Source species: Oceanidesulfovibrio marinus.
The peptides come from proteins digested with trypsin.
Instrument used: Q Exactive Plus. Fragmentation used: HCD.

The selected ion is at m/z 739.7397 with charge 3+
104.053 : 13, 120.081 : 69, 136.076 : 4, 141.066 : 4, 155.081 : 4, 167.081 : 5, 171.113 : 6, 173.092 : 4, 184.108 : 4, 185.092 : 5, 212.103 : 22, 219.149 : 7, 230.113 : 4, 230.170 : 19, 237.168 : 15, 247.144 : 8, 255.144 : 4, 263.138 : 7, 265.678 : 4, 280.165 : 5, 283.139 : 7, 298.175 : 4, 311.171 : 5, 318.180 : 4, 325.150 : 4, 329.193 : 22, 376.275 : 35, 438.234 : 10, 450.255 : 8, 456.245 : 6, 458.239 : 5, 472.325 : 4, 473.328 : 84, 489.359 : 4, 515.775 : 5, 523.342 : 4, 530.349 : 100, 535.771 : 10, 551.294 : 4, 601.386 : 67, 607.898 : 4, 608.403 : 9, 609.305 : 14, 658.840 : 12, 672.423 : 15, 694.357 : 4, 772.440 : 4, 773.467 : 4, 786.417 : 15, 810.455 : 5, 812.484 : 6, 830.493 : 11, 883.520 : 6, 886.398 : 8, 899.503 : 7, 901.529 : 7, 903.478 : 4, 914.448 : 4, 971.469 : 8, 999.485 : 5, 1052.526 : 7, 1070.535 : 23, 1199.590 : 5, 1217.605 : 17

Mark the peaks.
376.28 y1 +K[TMT6plex]
473.33 y2 +P
237.17 y2++
530.35 y3 +G
265.68 y3++
601.39 y4 +A
672.42 y5 +A
773.47 y6 +T
830.49 y7 +G
901.53 y8 +A
456.25 b5
914.45 b9
971.47 b10 +G
1070.54 b11 +V
1217.61 b12 +F
812.48 y7-H2O
883.52 y8-H2O
141.07 b2-H2O
325.15 b4-H2O
438.23 b5-H2O
1052.53 b11-H2O
1199.59 b12-H2O
155.08 internal GP
167.08 internal PS-H2O
171.11 internal VA
173.09 internal TA
185.09 internal PS
212.10 internal AGT-H2O
219.15 internal VF-CO
230.11 internal AGT
247.14 internal VF
280.17 internal PSL-H2O
298.18 internal PSL
318.18 internal FVA
120.08 imm. F
230.17 tag ion

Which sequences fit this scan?
1) TGPSLTDLEGVFVAGTAAGPK[TMT6plex] 99%